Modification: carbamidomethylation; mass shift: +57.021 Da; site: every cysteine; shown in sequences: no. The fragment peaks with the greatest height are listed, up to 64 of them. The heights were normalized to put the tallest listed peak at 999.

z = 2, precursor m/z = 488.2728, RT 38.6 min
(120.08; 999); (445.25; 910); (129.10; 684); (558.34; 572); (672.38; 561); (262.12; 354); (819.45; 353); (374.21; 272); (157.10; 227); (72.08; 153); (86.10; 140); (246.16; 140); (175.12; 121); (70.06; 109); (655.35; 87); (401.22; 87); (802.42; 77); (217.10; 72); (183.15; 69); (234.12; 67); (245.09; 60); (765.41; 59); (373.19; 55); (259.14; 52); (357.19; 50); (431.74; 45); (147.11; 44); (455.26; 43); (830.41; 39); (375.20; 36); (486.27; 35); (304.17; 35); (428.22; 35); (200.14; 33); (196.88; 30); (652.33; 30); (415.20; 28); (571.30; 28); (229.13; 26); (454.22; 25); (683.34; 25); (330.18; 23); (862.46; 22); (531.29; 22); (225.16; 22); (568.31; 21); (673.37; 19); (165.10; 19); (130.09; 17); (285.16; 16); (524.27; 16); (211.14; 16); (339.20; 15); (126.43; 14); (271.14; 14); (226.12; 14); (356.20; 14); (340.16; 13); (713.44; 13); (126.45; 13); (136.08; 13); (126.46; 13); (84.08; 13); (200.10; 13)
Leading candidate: GVFNLAQAR (0.99)
Elemental formula: C43H70N14O12
Monoisotopic mass: 974.5298 Da
Mass error: +1.3 ppm
Bond coverage: 7 of 8
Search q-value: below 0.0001
From protein: Carbamoyl phosphate synthase arginine-specific large chain, mitochondrial (SMACR_04331, A0A8S9A1H8)
Precursor neutral mass: 974.531 Da
Fragment annotation: 175.12 (y1) | 246.16 (y2) | 374.21 (y3) | 445.25 (y4) | 558.34 (y5) | 672.38 (y6) | 819.45 (y7) | 157.10 (b2) | 304.17 (b3) | 531.29 (b5) | 229.13 (y2-NH3) | 356.20 (y3-H2O) | 357.19 (y3-NH3) | 428.22 (y4-NH3) | 655.35 (y6-NH3) | 802.42 (y7-NH3) | 129.10 (a2) | 200.10 (int(AQ)) | 234.12 (int(FN-CO)) | 262.12 (int(FN)) | 271.14 (int(AQA)) | 375.20 (int(FNL)) | 72.08 (immonium V) | 86.10 (immonium L/I) | 120.08 (immonium F)

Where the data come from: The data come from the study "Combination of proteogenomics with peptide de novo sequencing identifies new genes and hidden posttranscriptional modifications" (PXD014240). The specimen is from Sordaria macrospora. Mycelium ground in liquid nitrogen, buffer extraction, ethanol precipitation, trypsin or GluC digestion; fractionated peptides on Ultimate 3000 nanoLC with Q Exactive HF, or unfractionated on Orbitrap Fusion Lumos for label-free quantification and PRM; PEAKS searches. Experimental condition: strain: R19027 (wild type); genotype: wild type; genome: PRJNA391581; material: mycelium; time: 7 days; medium: BMM liquid medium; method: trypsin digestion, pH 8. Digestion protease: trypsin.